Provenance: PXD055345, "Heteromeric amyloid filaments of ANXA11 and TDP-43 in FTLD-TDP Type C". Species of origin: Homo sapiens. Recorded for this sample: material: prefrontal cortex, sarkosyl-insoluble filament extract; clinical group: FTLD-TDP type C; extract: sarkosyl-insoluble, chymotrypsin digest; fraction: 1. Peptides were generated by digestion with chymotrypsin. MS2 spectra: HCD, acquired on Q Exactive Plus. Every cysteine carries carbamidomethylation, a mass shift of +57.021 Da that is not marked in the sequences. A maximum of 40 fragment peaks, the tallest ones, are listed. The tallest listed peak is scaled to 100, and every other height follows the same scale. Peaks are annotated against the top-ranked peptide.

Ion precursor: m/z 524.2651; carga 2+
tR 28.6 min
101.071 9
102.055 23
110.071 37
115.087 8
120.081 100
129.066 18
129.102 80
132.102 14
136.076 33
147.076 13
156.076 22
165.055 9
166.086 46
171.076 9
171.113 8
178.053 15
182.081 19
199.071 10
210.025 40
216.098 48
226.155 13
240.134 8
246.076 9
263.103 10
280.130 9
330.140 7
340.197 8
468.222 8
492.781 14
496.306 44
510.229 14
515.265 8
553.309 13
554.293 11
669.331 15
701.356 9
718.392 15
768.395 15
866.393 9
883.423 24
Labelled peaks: y1 166.086, y2 280.130, y6 718.392, b2 216.098, b3 330.140, b6 669.331, b7 768.395, y2-17 263.103, y6-17 701.356, b2-17 199.071, prec-18^2 515.265, int(NPK) 340.197, int(PKNVN) 553.309, F immonium 120.081
Best hit: TNNPKNVNF [99%]
PTMs: none
Elemental formula: C45H70N14O15
Calculated monoisotopic mass: 1046.5145 Da
Matched intensity: 38%
Cleavages seen: 5 of 8
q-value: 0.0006
Protein match: Signal transducer and activator of transcription 3 (STAT3, P40763)
Protein's organism: Homo sapiens
Neutral mass: 1046.516 Da